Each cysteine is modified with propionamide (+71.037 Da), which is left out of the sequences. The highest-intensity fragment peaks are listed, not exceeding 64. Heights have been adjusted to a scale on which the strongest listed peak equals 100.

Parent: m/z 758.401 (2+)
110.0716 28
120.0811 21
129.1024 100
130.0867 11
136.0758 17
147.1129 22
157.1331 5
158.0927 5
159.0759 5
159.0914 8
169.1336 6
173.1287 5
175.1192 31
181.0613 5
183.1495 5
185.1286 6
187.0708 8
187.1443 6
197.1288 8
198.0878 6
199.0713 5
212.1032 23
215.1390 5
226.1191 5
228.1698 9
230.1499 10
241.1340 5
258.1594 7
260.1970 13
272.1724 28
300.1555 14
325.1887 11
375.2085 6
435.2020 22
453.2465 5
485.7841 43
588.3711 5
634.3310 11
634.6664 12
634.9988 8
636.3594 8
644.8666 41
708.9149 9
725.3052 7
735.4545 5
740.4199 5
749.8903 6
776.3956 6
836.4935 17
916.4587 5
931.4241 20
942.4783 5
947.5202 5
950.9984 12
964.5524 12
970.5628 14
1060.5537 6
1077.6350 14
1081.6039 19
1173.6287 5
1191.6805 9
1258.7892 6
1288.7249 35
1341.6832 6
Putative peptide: ARDINAVLIDMER [strong]
Formula: C63H110N20O21S
Monoisotopic mass: 1514.7875 Da
Explained intensity: 13%
Bond coverage: 5 of 12
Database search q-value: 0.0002
Source protein: Double-stranded RNA-specific adenosine deaminase (ADAR, P55265)
Location: 327-339
Species: Homo sapiens
Neutral mass: 1514.787 Da
Residues whose order the peaks leave open: A1-D3, N5-V7, L8-D10, M11-E12
Labelled peaks:
158.0927 → y1-NH3
175.1192 → y1
435.2020 → y3
749.8903 → precursor-NH3^2
776.3956 → y6
1060.5537 → y9
1081.6039 → b10
1173.6287 → y10
1341.6832 → b12

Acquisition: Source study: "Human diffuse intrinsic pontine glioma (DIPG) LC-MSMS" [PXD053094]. The specimen is from Homo sapiens. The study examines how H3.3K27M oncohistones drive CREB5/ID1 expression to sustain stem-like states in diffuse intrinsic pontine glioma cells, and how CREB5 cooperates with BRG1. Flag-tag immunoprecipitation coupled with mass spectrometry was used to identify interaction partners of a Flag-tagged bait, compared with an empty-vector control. The sample: material: anti-Flag immunoprecipitate from whole-cell lysate; extract: Flag affinity pull-down, SDS-PAGE gel bands. The protease used was trypsin. Fragmentation by HCD; spectra measured on Q Exactive HF.